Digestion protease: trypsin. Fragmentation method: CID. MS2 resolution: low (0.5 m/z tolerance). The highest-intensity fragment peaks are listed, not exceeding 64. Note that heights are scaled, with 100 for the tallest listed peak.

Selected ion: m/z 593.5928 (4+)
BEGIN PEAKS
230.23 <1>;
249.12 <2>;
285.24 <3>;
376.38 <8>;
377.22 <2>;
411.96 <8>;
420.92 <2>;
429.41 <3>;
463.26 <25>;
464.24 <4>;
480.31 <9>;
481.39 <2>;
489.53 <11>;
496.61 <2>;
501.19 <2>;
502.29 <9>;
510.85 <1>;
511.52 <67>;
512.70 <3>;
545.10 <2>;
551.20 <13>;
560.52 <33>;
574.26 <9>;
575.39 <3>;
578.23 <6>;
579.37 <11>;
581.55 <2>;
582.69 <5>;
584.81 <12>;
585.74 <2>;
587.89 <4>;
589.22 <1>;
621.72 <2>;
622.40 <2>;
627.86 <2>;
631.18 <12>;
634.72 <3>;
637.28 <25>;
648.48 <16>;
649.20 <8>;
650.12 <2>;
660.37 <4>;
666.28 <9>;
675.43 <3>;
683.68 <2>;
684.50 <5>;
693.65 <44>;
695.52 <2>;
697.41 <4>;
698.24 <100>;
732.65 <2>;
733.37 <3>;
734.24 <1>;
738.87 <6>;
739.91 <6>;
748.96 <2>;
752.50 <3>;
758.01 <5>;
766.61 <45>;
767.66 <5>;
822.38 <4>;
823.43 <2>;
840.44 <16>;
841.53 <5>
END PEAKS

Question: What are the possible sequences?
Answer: [+229.1629]-SIAVTRPNNLVHFTESK[+229.1629]
Confidence: 99%
Alternatives: nothing close

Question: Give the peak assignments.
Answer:
698.24  b11++
511.52  b12+++
766.61  b12++
693.65  y4
560.52  b13+++
463.26  y2
637.28  b15+++
840.44  y5
648.48  b10++
489.53  y6++
574.26  y3-H2O
666.28  b16+++
376.38  y1
841.53  y5 isotope
464.24  y2 isotope
675.43  y4-H2O
377.22  y1 isotope

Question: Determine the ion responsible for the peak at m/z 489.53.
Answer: The peak at m/z 489.53 is the ion y6++, which here means the last 6 residues (HFTESK), charge 2+.

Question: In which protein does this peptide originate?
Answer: E3 ubiquitin-protein ligase UBR4 (Ubr4, A2AN08, Mus musculus), residues 2577 to 2593.

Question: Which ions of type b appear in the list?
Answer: b10, b11, b12, b13, b15 and b16.